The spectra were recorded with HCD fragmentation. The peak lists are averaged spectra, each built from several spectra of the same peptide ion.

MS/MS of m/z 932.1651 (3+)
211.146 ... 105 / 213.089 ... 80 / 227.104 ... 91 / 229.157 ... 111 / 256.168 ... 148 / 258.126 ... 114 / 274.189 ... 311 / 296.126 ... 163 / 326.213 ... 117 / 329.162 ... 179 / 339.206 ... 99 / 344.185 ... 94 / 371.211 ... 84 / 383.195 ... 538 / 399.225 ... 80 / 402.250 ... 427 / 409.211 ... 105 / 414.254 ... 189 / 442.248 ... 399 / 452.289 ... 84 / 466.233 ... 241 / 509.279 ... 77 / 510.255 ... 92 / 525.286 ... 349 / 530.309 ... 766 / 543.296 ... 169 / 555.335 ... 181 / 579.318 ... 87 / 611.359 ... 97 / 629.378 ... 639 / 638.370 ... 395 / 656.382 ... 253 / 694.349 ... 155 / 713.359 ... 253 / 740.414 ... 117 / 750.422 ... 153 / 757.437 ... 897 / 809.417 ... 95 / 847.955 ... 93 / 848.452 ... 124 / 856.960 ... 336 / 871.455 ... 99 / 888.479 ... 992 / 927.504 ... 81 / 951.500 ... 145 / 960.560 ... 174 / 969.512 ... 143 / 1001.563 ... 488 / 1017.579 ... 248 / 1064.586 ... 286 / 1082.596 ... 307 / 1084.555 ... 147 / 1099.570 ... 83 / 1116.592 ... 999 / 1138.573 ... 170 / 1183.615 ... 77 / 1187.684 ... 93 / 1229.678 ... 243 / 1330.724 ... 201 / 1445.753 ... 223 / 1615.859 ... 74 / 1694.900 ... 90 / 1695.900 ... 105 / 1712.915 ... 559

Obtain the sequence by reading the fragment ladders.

Charge 3+ and m/z 932.1651 put the neutral mass of the precursor at 2793.473 Da.

y series | from C-terminus | start H2O + H+ (19.018):
y2 274.189: +255.171 = a gap, perhaps R + V
y3 402.250: +128.061 = Q
y4 530.309: +128.059 = Q
y5 629.378: +99.069 = V
y6 757.437: +128.059 = Q
y7 888.479: +131.042 = M
y8 1001.563: +113.084 = L/I
y9 1116.592: +115.029 = D
y10 1229.678: +113.086 = L/I
y11 1330.724: +101.046 = T
y12 1445.753: +115.029 = D
y14 1615.859: +170.106 = a gap, perhaps A + V, or G + L/I
y15 1712.915: +97.056 = P
The gap from the last y ion to the whole peptide (MH+) is 1081.57, which corresponds to residues left unassigned

For the b series, read from the N-terminus and start from a proton (1.007):
b? 256.168: +255.161 = a gap, perhaps R + V
b? 442.248: +186.080 = W
b? 555.335: +113.087 = L/I
b? 656.382: +101.047 = T
b? 969.512: +313.130 = residues left unassigned
b? 1082.596: +113.084 = L/I

Combined: <255.161>WLT<313.130>LP<170.106>DTLDLMQVQQ<255.171>. These steps give only the mass of each gap. Any L could be I.

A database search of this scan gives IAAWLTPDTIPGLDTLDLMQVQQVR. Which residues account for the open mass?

255.161: IAA, 255.158 by calculation
313.130: PDT, 313.127 by calculation
170.106: GL, 170.106 by calculation
255.171: VR, 255.170 by calculation
Whole peptide: calculated 2793.474 Da, measured 2793.473.

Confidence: very strong
Labelled peaks:
* 211.146 = internal IP
* 213.089 = internal PD
* 256.168 = b3
* 258.126 = internal AW
* 274.189 = y2
* 329.162 = internal AAW
* 371.211 = internal AWL
* 383.195 = internal PGLD
* 402.250 = y3
* 414.254 = a4
* 442.248 = b4
* 530.309 = y4
* 555.335 = b5
* 629.378 = y5
* 638.370 = b6-H2O
* 656.382 = b6
* 740.414 = y6-NH3
* 757.437 = y6
* 847.955 = y15-H2O++
* 848.452 = y15-NH3++
* 856.960 = y15++
* 871.455 = y7-NH3
* 888.479 = y7
* 951.500 = b9-H2O
* 969.512 = b9
* 1001.563 = y8
* 1064.586 = b10-H2O
* 1082.596 = b10
* 1099.570 = y9-NH3
* 1116.592 = y9
* 1229.678 = y10
* 1330.724 = y11
* 1445.753 = y12
* 1615.859 = y14
* 1694.900 = y15-H2O
* 1695.900 = y15-NH3
* 1712.915 = y15